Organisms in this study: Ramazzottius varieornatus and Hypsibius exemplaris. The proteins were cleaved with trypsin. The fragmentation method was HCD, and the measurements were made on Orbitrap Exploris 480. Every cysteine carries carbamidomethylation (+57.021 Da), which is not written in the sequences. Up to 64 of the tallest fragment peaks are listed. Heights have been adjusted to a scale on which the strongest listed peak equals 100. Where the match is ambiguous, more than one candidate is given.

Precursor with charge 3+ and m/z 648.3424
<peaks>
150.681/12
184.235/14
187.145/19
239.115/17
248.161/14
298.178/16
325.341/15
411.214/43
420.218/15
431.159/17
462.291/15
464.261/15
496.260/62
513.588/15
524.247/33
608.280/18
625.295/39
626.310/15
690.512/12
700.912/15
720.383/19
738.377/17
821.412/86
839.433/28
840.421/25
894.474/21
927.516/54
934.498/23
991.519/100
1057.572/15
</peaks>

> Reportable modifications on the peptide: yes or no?
Yes, the peptide has oxidation on M12.

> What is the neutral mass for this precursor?
(m/z − 1.00728) × 3 = 1942.005 Da.

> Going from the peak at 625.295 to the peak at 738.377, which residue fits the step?
That is a gap of 113.082, so it matches leucine or isoleucine (L/I) (residue mass 113.084).

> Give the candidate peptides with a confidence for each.
1. THDGITLTLPDM[+15.9949]AVTITK (prob. 99%)

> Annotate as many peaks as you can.
991.519	y9
821.412	b8-H2O
496.260	y9++
927.516	y9-CH4SO
411.214	b8-H2O++
625.295	b6
524.247	b5
839.433	b8
934.498	b9-H2O
894.474	y8
239.115	b2
738.377	b7
431.159	internal PDM[+15.9949]A
464.261	y9-CH4SO++
462.291	y4
420.218	b8++
248.161	y2

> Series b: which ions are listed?
b2, b5, b6, b7 and b8.

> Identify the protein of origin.
Vitellogenin domain-containing protein (RvY_01091-1, A0A1D1UL60, Ramazzottius varieornatus), residues 2734 to 2751.

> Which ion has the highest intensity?
The m/z 991.519 peak is y9, meaning the last 9 residues (PDMAVTITK), charge 1+.

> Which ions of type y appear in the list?
y2, y4, y8 and y9.